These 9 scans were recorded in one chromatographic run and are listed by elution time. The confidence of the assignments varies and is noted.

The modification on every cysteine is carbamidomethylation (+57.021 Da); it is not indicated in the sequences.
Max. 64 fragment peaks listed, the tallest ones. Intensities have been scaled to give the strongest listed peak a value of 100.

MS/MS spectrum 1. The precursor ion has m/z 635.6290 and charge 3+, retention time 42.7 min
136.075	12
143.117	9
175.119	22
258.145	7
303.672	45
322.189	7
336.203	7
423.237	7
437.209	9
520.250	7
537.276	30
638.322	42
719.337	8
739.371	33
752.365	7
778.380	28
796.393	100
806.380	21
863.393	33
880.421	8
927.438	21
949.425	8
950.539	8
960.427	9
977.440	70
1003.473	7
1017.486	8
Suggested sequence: NLRDYGSGNMGTTNTFR as its M+1 isotope, 0.99
Modified residues: none
Chemical formula: C78H122N26O28S
Calculated mass: 1902.8643 Da
Annotation: imm Y at 136.075, y1 at 175.119, y2 at 322.189, y3 at 423.237, y4-NH3 at 520.250, y4 at 537.276, y5 at 638.322, b6 at 719.337, y6 at 739.371, y7-H2O at 778.380, y7 at 796.393, b7 at 806.380, b8 at 863.393, y8 at 927.438, b9-NH3 at 960.427, b9 at 977.440

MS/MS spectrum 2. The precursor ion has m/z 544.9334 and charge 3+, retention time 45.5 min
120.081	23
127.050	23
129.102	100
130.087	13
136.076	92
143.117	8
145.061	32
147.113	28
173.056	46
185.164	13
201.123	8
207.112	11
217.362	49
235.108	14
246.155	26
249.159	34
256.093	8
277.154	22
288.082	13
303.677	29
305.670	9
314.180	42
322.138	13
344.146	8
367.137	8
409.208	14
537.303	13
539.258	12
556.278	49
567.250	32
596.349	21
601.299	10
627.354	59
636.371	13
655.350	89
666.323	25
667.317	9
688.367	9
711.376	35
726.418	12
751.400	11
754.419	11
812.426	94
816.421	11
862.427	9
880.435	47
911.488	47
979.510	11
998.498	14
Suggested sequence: DGDSAYLVTN[Deamidated]NHVVK, 0.95
Modified residues: deamidation on N10
Chemical formula: C70H109N19O26
Calculated mass: 1631.7791 Da
Error: -0.5 ppm
Annotation: y1-H2O at 129.102, y1-NH3 at 130.087, imm Y at 136.076, a2 at 145.061, y1 at 147.113, b2 at 173.056, b3 at 288.082, internal-SAY at 322.138, internal-N[Deamidated]NH at 367.137, precursor-NH3+++ at 539.258, y5 at 596.349, y6 at 711.376, y7 at 812.426, y8 at 911.488

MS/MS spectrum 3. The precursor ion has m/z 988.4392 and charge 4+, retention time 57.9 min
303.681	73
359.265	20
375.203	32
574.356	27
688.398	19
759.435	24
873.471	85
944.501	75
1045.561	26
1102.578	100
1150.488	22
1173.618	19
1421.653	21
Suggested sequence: FNLATSGRN[Deamidated]GNYDTGDDASDETASNSNAGTANANSQIVK as its M+2 isotope, 0.55 or FNLATSGRNGNYDTGDDASDETASN[Deamidated]SNAGTANANSQIVK as its M+2 isotope, 0.10 or FNLATSGRNGN[Deamidated]YDTGDDASDETASNSNAGTANANSQIVK as its M+2 isotope, 0.10 or FNLATSGRNGNYDTGDDASDETASNSN[Deamidated]AGTANANSQIVK as its M+2 isotope, 0.10
Annotation (first sequence): y3 at 359.265, b3 at 375.203, y5 at 574.356, y6 at 688.398, y7 at 759.435, y8 at 873.471, y9 at 944.501, y10 at 1045.561, y11 at 1102.578, y12 at 1173.618

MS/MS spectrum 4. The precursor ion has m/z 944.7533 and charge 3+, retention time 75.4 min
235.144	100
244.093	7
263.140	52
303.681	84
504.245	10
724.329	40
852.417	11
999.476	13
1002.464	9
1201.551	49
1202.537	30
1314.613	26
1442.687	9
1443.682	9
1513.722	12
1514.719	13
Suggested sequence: VYYSNENDGFEAQISDFKGYNQDK as its M+1 isotope, 0.85
Modified residues: none
Chemical formula: C125H175N31O45
Calculated mass: 2830.2358 Da
Annotation: a2 at 235.144, internal-NE at 244.093, b2 at 263.140, y4 at 504.245, y6 at 724.329, y7 at 852.417, y8 at 999.476, y10 at 1201.551, y11 at 1314.613, y12 at 1442.687, y12 isotope at 1443.682, y13 at 1513.722, y13 isotope at 1514.719

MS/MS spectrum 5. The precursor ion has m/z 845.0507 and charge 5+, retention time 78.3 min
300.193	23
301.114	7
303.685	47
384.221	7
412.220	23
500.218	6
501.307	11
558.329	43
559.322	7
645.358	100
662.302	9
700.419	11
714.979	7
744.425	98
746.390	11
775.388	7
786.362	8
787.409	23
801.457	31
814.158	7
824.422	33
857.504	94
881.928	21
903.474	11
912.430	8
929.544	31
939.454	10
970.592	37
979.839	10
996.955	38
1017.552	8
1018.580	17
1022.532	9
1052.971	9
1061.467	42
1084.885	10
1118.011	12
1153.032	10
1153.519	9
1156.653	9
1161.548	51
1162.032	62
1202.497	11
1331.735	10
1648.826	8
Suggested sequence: RLPIGYTKPDSPTFIIDESGHKLAN[Deamidated]GQQGEIIVSGPAVSK, 0.65 or RLPIGYTKPDSPTFIIDESGHKLANGQQGEIIVSGPAVSK as its M+1 isotope, 0.15
Either deamidation, or the instrument picked a heavier isotope.
Annotation (first sequence): internal-IVS at 300.193, internal-N[Deamidated]GQ at 301.114, y5 at 501.307, y6 at 558.329, y7 at 645.358, b6 at 700.419, y8 at 744.425, b14++ at 787.409, b7 at 801.457, y9 at 857.504, b8 at 929.544, y10 at 970.592, b27+++ at 979.839, y20++ at 1017.552, b18++ at 1022.532, y12 at 1156.653

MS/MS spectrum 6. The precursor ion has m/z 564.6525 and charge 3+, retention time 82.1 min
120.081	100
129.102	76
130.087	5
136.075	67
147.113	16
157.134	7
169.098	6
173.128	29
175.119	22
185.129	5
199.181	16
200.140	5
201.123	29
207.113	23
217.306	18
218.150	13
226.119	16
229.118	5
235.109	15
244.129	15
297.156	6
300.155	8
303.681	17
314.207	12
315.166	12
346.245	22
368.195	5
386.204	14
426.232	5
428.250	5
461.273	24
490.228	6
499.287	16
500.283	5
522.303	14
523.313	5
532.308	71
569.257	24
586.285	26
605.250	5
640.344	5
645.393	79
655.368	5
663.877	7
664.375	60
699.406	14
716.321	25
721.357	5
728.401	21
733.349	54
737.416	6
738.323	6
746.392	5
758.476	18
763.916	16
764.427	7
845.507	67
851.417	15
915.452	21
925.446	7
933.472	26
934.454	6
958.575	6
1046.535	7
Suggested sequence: KDLDNFLSIIADKAK as its M+1 isotope, 0.99
Modified residues: none
Chemical formula: C76H127N19O24
Calculated mass: 1689.9301 Da
Annotation: imm F at 120.081, y1-H2O at 129.102, y1-NH3 at 130.087, y1 at 147.113, internal-IA-CO at 157.134, internal-IA at 185.129, y2-H2O at 200.140, y2-NH3 at 201.123, y2 at 218.150, b2-H2O at 226.119, internal-DL at 229.118, b2 at 244.129, internal-IAD at 300.155, internal-LSI at 314.207, internal-ADK at 315.166, y3 at 346.245, internal-ADKA at 386.204, internal-IADK at 428.250, y4 at 461.273, internal-LDNF at 490.228, y5 at 532.308, b5-NH3 at 569.257, b5 at 586.285, y6 at 645.393, b6-NH3 at 716.321, b13-H2O++ at 728.401, b6 at 733.349, y7 at 758.476, b14-H2O++ at 763.916, y8 at 845.507, b8-H2O at 915.452, b8 at 933.472

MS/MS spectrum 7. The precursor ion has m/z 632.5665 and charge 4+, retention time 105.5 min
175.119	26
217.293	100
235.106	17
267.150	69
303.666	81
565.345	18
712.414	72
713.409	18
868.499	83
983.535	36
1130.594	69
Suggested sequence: TAFFDANMKQEIFDGVFKVYR as its M+1 isotope, 0.75 or TAFFDAN[Deamidated]MKQEIFDGVFKVYR, 0.10
Either deamidation, or the instrument picked a heavier isotope.
Annotation (first sequence): y1 at 175.119, y4 at 565.345, y5 at 712.414, y7 at 868.499, y8 at 983.535, y9 at 1130.594

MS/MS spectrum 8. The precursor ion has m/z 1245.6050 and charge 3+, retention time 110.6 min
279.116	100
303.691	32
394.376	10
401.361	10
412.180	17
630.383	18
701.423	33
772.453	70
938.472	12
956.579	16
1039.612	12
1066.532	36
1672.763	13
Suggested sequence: FMLPNAEYLIHQPM[Oxidation]GGTGGGTQQSDMAIAAEQLLK as its M+1 isotope, 0.30 or FMLPNAEYLIHQPMGGTGGGTQQSDM[Oxidation]AIAAEQLLK as its M+1 isotope, 0.20
Same sequence; the site is what is uncertain.
Annotation (first sequence): b2 at 279.116, internal-PNAE at 412.180, y5 at 630.383, y6 at 701.423, y7 at 772.453, y9 at 956.579, b32-NH3++ at 1672.763

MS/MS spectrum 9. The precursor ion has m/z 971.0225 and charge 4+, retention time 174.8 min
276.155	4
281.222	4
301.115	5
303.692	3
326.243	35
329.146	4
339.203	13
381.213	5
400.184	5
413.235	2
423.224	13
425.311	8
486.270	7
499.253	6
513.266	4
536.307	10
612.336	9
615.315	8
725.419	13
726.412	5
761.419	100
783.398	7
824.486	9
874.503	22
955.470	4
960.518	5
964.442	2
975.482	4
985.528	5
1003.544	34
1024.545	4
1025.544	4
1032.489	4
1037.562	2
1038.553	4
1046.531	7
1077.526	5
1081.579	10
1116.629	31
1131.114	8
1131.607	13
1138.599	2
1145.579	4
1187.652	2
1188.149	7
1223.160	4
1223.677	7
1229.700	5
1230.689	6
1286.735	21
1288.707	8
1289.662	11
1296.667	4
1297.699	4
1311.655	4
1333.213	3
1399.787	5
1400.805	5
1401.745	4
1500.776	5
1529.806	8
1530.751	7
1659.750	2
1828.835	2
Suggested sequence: no reliable match

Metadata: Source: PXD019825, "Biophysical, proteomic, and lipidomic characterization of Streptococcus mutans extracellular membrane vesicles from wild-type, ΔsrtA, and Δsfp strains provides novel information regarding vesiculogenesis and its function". The sample comes from Streptococcus mutans serotype C. Bligh and Dyer protein extraction, trypsin/Lys-C digestion, nanoLC on C18 with a 260 min gradient, Q Exactive HF Orbitrap, label-free, data-dependent acquisition. Sample details: material: cytoplasmic membrane; medium: Terleckyj defined medium; genotype: wild type. Proteolytic enzyme: trypsin. Instrument: Q Exactive HF.